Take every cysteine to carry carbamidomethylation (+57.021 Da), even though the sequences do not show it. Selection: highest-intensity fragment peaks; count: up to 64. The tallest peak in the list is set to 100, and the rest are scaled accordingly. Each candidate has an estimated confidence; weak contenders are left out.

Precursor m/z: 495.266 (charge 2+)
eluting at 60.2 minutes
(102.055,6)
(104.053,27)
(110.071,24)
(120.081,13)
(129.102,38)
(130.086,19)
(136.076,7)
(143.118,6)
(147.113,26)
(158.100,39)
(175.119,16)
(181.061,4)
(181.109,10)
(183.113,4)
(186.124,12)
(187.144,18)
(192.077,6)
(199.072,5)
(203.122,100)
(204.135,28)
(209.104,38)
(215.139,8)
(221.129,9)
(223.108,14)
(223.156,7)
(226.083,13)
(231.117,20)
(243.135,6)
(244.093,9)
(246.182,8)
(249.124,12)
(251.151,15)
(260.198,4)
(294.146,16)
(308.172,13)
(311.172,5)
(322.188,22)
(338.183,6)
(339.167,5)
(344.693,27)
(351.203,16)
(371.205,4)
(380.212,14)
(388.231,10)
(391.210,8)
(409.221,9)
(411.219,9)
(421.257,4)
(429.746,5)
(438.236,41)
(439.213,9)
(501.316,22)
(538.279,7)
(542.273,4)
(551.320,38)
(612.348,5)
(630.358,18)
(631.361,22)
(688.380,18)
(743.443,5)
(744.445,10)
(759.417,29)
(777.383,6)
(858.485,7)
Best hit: MVAHLSFGK, 99%
Modified residues: none; Chemical formula: C45H72N12O11S; Theoretical neutral mass: 988.5164 Da; Explained intensity: 66%; Cleavages seen: 8 of 8; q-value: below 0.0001; From protein: Formiminotransferase-cyclodeaminase (HMPREF0397_0587, D5RBK2); Position in protein: 41-49; Protein's organism: Fusobacterium nucleatum; Observed mass: 988.517 Da; Residues the ladder does not order: none
Annotated peaks:
immonium M: 104.053
immonium H: 110.071
immonium F: 120.081
y(1)-H2O: 129.102
y(1)-NH3: 130.086
y(1): 147.113
int(AH-CO): 181.109
y(2)-H2O: 186.124
a(2): 203.122
y(2): 204.135
int(AH): 209.104
int(HL-CO): 223.156
b(2): 231.117
int(HL): 251.151
int(VAH): 308.172
int(AHL): 322.188
int(HLS): 338.183
y(6)²⁺: 344.693
y(3): 351.203
y(7)-H2O²⁺: 371.205
y(7)²⁺: 380.212
int(AHLS): 409.221
a(4): 411.219
int(VAHL): 421.257
y(8)²⁺: 429.746
y(4): 438.236
b(4): 439.213
y(5): 551.320
y(6): 688.380
y(7): 759.417
y(8): 858.485
Probably mixed in: ENIEINVR/2 at m/z 493.77, with y(1) 175.119, b(2) 244.093, y(3) 388.231, y(4) 501.316, y(5) 630.358, y(6) 743.443

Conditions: The sample comes from Fusobacterium nucleatum subsp. nucleatum ATCC 23726. Recorded for this sample: strain: ATCC 23726; material: cells; genome: NZ_CP028109.1. Enzyme used for proteolysis: trypsin. Fragment spectra were generated by HCD and measured on Orbitrap Fusion.